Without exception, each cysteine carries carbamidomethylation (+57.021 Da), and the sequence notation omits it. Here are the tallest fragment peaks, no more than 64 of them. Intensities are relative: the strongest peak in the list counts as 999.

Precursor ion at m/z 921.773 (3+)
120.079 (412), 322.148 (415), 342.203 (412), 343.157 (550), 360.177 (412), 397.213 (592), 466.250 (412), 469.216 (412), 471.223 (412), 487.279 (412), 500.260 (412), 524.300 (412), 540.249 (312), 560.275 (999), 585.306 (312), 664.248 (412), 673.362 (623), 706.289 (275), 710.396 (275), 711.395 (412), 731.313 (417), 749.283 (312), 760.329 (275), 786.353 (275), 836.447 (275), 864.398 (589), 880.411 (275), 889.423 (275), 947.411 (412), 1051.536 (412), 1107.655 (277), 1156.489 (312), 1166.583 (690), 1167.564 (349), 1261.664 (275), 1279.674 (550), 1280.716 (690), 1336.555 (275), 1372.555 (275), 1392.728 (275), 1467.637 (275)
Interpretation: SDSVTDSGPTFNYLLDMPLWYLTK
Certainty: high
Mods: none | Elemental formula: C127H187N27O40S | Calculated mass: 2762.3149 Da | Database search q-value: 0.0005 | Source protein: DNA topoisomerase 2-alpha (TOP2A, P11388) | Position in protein: 1115-1138 | Organism: Homo sapiens | Measured neutral mass: 2762.297 Da
Annotated peaks:
120.079 412 Imm-F
322.148 415 ?
342.203 412 int(LLD)
343.157 550 ?
360.177 412 ?
397.213 592 ?
466.250 412 ?
469.216 412 ?
471.223 412 ?
487.279 412 ?
500.260 412 ?
524.300 412 y4
540.249 312 ?
560.275 999 ?
585.306 312 ?
664.248 412 ?
673.362 623 ?
706.289 275 ?
710.396 275 y5
711.395 412 ?
731.313 417 ?
749.283 312 b8
760.329 275 ?
786.353 275 ?
836.447 275 ?
864.398 589 ?
880.411 275 ?
889.423 275 ?
947.411 412 b10
1051.536 412 ?
1107.655 277 ?
1156.489 312 ?
1166.583 690 y9
1167.564 349 ?
1261.664 275 y10-18
1279.674 550 y10
1280.716 690 ?
1336.555 275 ?
1372.555 275 ?
1392.728 275 ?
1467.637 275 b14-17

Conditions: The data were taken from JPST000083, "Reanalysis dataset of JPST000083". Sampled organism(s): Homo sapiens. Peptides were generated by digestion with trypsin. The data come from TripleTOF 5600.